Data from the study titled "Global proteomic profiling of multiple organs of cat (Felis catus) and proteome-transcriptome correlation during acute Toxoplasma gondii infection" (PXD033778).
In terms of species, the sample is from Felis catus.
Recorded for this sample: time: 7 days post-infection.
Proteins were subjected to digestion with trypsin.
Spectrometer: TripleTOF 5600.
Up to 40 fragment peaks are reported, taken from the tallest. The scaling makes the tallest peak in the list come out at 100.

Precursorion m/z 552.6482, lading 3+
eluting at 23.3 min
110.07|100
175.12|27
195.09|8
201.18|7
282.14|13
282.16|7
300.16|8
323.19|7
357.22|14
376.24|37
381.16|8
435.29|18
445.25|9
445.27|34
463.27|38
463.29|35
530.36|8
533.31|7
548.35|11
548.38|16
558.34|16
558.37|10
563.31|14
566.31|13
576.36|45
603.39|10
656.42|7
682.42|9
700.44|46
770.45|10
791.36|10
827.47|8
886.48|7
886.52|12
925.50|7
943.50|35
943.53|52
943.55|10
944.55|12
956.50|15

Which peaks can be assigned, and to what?
175.12 -> y(1) +R | 603.39 -> y(5) | 700.44 -> y(6) +P | 886.48 -> y(8) +GE | 943.53 -> y(9) +G | 376.24 -> b(1) +[iTRAQ8plex]-A | 463.29 -> b(2) +S | 576.36 -> b(3) +L | 357.22 -> b(4)(2+) +H | 770.45 -> b(5) +G | 827.47 -> b(6) +G | 956.50 -> b(7) +E | 682.42 -> y(6)-H2O | 925.50 -> y(9)-H2O | 445.27 -> b(2)-H2O | 435.29 -> a(2) | 548.38 -> a(3) | 195.09 -> int(HG) | 381.16 -> int(HGGE) | 110.07 -> imm. H

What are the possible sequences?
[iTRAQ8plex]-ASLHGGEPTTIIR
Confidence: 99%